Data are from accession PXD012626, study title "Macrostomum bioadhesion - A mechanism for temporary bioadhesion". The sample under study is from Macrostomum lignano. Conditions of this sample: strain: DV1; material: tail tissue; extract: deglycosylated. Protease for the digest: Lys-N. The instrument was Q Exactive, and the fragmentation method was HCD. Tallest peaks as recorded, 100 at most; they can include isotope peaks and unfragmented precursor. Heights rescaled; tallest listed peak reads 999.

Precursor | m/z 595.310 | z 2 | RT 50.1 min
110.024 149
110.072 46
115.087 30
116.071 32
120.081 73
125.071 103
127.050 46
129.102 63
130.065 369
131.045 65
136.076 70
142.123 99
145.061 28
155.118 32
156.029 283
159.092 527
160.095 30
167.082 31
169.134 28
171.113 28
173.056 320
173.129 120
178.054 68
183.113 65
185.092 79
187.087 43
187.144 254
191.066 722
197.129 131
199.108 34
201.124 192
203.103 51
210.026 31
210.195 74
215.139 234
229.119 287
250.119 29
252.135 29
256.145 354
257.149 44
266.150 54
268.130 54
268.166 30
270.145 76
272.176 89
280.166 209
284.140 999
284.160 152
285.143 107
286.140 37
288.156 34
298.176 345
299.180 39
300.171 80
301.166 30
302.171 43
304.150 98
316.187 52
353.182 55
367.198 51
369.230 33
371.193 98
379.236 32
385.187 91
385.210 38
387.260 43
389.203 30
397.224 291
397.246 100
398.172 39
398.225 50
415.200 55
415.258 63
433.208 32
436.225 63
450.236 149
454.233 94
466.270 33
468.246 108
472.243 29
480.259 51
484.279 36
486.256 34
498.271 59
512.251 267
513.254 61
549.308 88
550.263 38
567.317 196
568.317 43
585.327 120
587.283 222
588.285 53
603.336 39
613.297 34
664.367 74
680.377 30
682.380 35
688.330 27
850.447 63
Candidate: ITTVSTPWLDG (99%)
Intensity explained: 44%; Bond coverage: 7 of 10; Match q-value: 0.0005; Measured neutral mass: 1188.605 Da; Order not fixed by the main ion series: I1-T2, P7-W8, D10-G11
Ions assigned:
imm(W)	159.092
imm(W) 13C	160.095
y2-H2O	173.056
a2	187.144
y2	191.066
b2-H2O	197.129
b2	215.139
internal-TVS-H2O	270.145
internal-TTV-H2O	284.160
y3-H2O	286.140
internal-TVS	288.156
b3-H2O	298.176
b3-H2O 13C	299.180
internal-TTV	302.171
y3	304.150
b3	316.187
internal-TPW	385.187
internal-VSTP	385.210
a4	387.260
internal-TTVS	389.203
internal-PWL	397.224
b4-H2O	397.246
internal-PWL 13C	398.225
internal-WLD	415.200
b4	415.258
b5-H2O	484.279
internal-TPWL	498.271
internal-PWLD	512.251
internal-PWLD 13C	513.254
b6-H2O	585.327
y5	587.283
y5 13C	588.285
b6	603.336
b7-H2O	682.380
y6	688.330